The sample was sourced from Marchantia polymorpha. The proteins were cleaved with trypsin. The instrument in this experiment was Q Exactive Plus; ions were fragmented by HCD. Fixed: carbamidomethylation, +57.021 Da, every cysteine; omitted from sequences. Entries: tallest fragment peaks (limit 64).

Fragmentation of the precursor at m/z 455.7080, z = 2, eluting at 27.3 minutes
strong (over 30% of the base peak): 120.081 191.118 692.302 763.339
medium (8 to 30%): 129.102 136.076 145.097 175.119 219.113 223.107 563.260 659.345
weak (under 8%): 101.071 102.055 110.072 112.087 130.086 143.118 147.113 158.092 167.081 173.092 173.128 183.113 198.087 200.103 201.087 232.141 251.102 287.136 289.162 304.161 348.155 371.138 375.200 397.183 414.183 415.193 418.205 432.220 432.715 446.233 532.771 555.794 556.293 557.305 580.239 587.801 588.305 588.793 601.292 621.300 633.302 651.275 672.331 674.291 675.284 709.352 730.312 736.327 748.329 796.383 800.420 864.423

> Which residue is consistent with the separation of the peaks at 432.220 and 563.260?
Delta = 131.040; match: methionine (M) (residue mass 131.040).

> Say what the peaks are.
y1 175.119; y2 304.161; y3 432.220; y4 563.260; y5 692.302; y6 763.339; b2 219.113; b3 348.155; y1-NH3 158.092; y2-NH3 287.136; y3-NH3 415.193; y5-H2O 674.291; a2 191.118; internal AE 201.087; immonium Q 101.071; immonium E 102.055; immonium R-NH3 112.087; immonium F 120.081

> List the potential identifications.
FAEMQER [99%]
Probable co-eluting peptide: TAQSIKDVM(+15.99)AER (3+, m/z 455.57): b2 173.092; y3 375.200; y5 621.300; y6 736.327; y7 864.423